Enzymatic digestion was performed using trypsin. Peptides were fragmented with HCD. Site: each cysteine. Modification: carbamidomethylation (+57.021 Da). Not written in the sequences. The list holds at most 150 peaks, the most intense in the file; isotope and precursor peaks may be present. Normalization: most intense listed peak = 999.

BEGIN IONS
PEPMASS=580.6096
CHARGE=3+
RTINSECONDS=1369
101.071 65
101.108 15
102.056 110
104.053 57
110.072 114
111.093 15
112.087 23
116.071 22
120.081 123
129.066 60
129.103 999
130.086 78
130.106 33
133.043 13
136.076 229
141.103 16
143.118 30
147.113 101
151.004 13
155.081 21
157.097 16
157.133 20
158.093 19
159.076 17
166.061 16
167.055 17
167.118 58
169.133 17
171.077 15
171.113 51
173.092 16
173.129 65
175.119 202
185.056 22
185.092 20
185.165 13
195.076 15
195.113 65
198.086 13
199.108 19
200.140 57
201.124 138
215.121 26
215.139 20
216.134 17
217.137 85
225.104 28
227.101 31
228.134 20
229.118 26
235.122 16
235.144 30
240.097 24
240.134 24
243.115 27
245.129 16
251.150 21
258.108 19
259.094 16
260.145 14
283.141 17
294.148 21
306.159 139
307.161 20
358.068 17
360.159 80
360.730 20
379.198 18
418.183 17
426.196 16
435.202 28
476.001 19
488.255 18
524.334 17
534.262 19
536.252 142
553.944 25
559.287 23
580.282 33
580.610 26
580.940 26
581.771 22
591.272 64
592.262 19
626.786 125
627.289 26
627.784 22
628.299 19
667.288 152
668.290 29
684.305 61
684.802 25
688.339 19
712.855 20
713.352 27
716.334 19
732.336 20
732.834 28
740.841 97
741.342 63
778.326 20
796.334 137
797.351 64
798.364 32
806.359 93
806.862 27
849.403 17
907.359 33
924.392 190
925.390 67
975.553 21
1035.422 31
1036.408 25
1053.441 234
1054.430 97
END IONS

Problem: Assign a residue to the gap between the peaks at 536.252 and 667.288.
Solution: Here the gap is 131.036, a match for methionine (M) with its residue mass of 131.040.

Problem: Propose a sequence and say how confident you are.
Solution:
1) KMLDAKEQEMTEMR [firm]

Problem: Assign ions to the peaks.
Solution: 1053.441 (y8), 175.119 (y1), 924.392 (y7), 667.288 (y5), 536.252 (y4), 306.159 (y2), 796.334 (y6), 626.786 (y10^2+), 102.056 (imm E), 740.841 (y12^2+), 806.359 (y13^2+), 360.159 (internal MLD), 925.390 (y7 isotope), 101.071 (imm Q), 797.351 (y13-18^2+), 591.272 (y9^2+), 741.342 (y12^2+ isotope), 684.305 (y11^2+), 104.053 (imm M), 907.359 (y7-17), 1035.422 (y8-18), 668.290 (y5 isotope), 732.834 (y12-17^2+ isotope), 435.202 (y3), 243.115 (b2-17), 806.862 (y13^2+ isotope), 580.940 (parent^3+ isotope), 580.610 (parent^3+), 627.289 (y10^2+ isotope), 1036.408 (y8-17), 684.802 (y11^2+ isotope), 112.087 (imm R-17), 559.287 (b5), 732.336 (y12-17^2+), 307.161 (y2 isotope), 778.326 (y6-18), 158.093 (y1-17), 488.255 (b4), 418.183 (y3-17), 101.108 (a1), 260.145 (b2)

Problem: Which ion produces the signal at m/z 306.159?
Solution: The signal at m/z 306.159 corresponds to y2, namely the last 2 residues (MR), charge 1+.